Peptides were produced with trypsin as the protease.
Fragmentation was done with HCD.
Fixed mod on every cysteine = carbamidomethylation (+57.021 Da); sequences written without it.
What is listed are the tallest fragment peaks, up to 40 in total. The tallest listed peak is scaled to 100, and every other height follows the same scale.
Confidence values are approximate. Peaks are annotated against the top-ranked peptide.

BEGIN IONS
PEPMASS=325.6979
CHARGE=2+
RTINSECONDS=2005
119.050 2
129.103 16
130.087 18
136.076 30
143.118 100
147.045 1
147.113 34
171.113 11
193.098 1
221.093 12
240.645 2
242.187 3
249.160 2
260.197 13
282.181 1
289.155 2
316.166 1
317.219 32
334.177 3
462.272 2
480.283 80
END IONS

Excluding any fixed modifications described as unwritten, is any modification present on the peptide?
No reportable modification.

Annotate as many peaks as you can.
147.113	y1 +K
260.197	y2 +I
317.219	y3 +G
480.283	y4 +Y
240.645	y4^2+
171.113	b2 +GL
334.177	b3 +Y
129.103	y1-H2O
130.087	y1-NH3
242.187	y2-H2O
462.272	y4-H2O
316.166	b3-H2O
143.118	a2
193.098	int. YG-CO
221.093	int. YG
136.076	Imm-Y

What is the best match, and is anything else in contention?
GLYGIK
Estimated confidence: 90%

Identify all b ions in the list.
b2 and b3.

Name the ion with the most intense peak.
That's a2 at m/z 143.118, in other words the first 2 residues (GL), charge 1+, minus CO.